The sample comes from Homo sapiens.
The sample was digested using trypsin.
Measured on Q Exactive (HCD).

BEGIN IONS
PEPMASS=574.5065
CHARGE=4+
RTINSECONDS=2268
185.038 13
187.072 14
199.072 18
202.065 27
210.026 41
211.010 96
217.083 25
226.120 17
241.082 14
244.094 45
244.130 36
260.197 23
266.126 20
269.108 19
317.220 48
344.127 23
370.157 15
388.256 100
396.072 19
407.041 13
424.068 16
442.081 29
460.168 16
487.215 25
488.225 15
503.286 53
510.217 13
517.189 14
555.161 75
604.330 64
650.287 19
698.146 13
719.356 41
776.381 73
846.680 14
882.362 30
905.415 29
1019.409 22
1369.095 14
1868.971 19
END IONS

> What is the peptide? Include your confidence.
KDQ[Deamidated]GGYTMHQDQEGDTDAGLK
Confidence in the match: fairly high

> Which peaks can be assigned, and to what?
388.256 (y4); 776.381 (y8); 604.330 (y6); 503.286 (y5); 317.220 (y3); 244.094 (int. QD); 719.356 (y7); 244.130 (b2); 882.362 (b8); 905.415 (y9); 487.215 (b5); 217.083 (int. DT); 260.197 (y2); 1019.409 (b9); 266.126 (int. HQ); 269.108 (int. MH); 650.287 (b6); 199.072 (int. DT-H2O); 226.120 (b2-H2O); 370.157 (int. TMH); 187.072 (int. Q[Deamidated]G); 510.217 (b9++)